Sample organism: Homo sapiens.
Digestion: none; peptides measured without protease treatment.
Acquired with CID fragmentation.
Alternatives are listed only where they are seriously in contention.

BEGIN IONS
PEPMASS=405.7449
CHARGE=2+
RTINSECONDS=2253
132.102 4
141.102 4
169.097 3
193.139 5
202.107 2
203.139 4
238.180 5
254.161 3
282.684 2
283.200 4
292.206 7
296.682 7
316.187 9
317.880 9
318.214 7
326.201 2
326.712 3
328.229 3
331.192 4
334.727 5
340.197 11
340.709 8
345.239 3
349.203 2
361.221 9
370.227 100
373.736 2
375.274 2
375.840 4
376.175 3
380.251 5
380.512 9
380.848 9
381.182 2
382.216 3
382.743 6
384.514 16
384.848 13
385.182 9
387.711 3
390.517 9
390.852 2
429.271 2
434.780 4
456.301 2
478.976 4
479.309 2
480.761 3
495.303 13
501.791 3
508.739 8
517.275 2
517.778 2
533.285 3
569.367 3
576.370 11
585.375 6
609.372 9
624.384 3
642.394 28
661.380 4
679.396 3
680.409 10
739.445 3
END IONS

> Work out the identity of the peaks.
132.102 y1 +L, 316.187 y3 +PS, 429.271 y4 +L, 585.375 y5 +R, 642.394 y6 +G, 739.445 y7 +P, 370.227 y7^2, 169.097 b2 +AP, 382.216 b4 +GR, 495.303 b5 +L, 296.682 b6^2 +P, 340.197 b7^2 +S, 624.384 y6-18, 361.221 y7-18^2, 661.380 b7-18, 331.192 b7-18^2, 141.102 a2

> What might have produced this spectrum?
1. APGRLPSL (prob. 99%)

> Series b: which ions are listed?
b2, b4, b5, b6 and b7.

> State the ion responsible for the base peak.
The identity of the m/z 370.227 peak is y7^2: the last 7 residues (PGRLPSL), charge 2+.

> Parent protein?
Carbohydrate sulfotransferase 13 (CHST13, Q8NET6), residues 145 to 152.

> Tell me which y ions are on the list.
y1, y3, y4, y5, y6 and y7.